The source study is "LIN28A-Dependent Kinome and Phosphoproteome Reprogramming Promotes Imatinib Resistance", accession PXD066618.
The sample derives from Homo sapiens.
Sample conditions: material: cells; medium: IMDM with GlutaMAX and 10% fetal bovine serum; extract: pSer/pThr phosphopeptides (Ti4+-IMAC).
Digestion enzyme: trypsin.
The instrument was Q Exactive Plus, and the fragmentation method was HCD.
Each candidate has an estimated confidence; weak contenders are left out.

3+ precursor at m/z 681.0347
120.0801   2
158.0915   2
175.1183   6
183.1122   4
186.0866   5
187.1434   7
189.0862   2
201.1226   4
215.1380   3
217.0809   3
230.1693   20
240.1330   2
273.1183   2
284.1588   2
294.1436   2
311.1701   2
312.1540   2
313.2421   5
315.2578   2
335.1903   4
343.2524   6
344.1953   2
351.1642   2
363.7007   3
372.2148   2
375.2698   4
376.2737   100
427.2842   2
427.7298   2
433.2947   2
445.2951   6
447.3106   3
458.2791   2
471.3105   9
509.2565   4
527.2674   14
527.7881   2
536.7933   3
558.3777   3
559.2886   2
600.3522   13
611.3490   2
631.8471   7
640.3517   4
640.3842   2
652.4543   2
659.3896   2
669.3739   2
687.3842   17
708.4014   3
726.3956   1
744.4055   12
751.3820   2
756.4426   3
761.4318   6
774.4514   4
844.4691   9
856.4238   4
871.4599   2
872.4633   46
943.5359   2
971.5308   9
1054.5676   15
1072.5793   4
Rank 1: (+229.16)-LQESGQVTISELC(+47.98)K(+229.16), 0.90
Mods: a TMT 6/10/11-plex tag on the N-terminus, trioxidation on C13 and a TMT 6/10/11-plex tag on K14 | Calculated mass: 2040.0815 Da | Matched intensity: 77% | Bonds covered: 12 of 13 | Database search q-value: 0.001 | Organism: Homo sapiens | Measured neutral mass: 2040.082 Da
Assignments:
120.0801   2 "unassigned"
158.0915   2 "int(GQ-CO)"
175.1183   6 "unassigned"
183.1122   4 "int(VT-H2O)"
186.0866   5 "int(GQ)"
187.1434   7 "int(TI-CO)"
189.0862   2 "int(ES-CO)"
201.1226   4 "int(VT)"
215.1380   3 "int(TI)"
217.0809   3 "int(ES)"
230.1693   20 "cleaved tag"
240.1330   2 "unassigned"
273.1183   2 "int(SGQ)"
284.1588   2 "unassigned"
294.1436   2 "unassigned"
311.1701   2 "unassigned"
312.1540   2 "unassigned"
313.2421   5 "unassigned"
315.2578   2 "a1"
335.1903   4 "unassigned"
343.2524   6 "b1"
344.1953   2 "unassigned"
351.1642   2 "unassigned"
363.7007   3 "unassigned"
372.2148   2 "unassigned"
375.2698   4 "unassigned"
376.2737   100 "y1"
427.2842   2 "unassigned"
427.7298   2 "unassigned"
433.2947   2 "unassigned"
445.2951   6 "unassigned"
447.3106   3 "unassigned"
458.2791   2 "unassigned"
471.3105   9 "b2"
509.2565   4 "y2-H2O"
527.2674   14 "y2"
527.7881   2 "unassigned"
536.7933   3 "unassigned"
558.3777   3 "unassigned"
559.2886   2 "unassigned"
600.3522   13 "b3"
611.3490   2 "unassigned"
631.8471   7 "unassigned"
640.3517   4 "y3"
640.3842   2 "unassigned"
652.4543   2 "unassigned"
659.3896   2 "a4"
669.3739   2 "b4-H2O"
687.3842   17 "b4"
708.4014   3 "unassigned"
726.3956   1 "b5-H2O"
744.4055   12 "b5"
751.3820   2 "y4-H2O"
756.4426   3 "unassigned"
761.4318   6 "unassigned"
774.4514   4 "unassigned"
844.4691   9 "a6"
856.4238   4 "y5"
871.4599   2 "unassigned"
872.4633   46 "b6"
943.5359   2 "a7"
971.5308   9 "b7"
1054.5676   15 "b8-H2O"
1072.5793   4 "b8"